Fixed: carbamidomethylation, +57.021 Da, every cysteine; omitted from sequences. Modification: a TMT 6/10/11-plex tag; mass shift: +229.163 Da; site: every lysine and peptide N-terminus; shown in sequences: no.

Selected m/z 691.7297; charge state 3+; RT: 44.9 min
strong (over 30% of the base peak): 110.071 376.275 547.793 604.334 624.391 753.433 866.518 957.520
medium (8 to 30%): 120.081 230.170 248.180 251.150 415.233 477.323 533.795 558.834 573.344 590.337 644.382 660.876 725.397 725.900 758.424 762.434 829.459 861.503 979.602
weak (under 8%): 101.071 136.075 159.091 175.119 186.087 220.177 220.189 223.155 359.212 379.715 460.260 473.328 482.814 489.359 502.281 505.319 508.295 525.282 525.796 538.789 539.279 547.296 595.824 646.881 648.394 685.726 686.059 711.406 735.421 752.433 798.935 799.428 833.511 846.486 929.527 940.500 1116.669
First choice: ETLANAQHLLEFTK [99%]
Error: +0.0 ppm | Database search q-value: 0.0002 | Measured neutral mass: 2072.167 Da | Order not fixed by the main ion series: none
Interpreted peaks:
* 110.071 = immonium H
* 547.793 = b8++
* 957.520 = b7
* 866.518 = y5
* 753.433 = y4
* 624.391 = y3
* 604.334 = b9++
* 376.275 = y1
* 477.323 = y2
* 979.602 = y6
* 230.170 = whole tag
* 829.459 = b6
* 660.876 = b10++
* 120.081 = immonium F
* 758.424 = b5
* 725.900 = b11++ isotope
* 251.150 = int HL
* 725.397 = b11++
* 644.382 = b4
* 558.834 = y7++
* 573.344 = b3
* 735.421 = y4-H2O
* 539.279 = b8-NH3++
* 223.155 = int HL-CO
* 101.071 = immonium Q
* 186.087 = int AN
* 686.059 = parent-NH3+++
* 929.527 = a7
* 1116.669 = y7
* 538.789 = b8-H2O++
* 359.212 = b1
* 685.726 = parent-H2O+++
* 460.260 = b2
* 940.500 = b7-NH3
* 595.824 = b9-NH3++
* 798.935 = b12++

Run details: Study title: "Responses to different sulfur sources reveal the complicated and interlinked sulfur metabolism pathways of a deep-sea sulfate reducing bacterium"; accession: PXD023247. The sample analysed here came from Oceanidesulfovibrio marinus. Recorded for this sample: run type: fraction series; strain: CS1; material: cells. The protease here was trypsin. Instrument: Q Exactive Plus, HCD.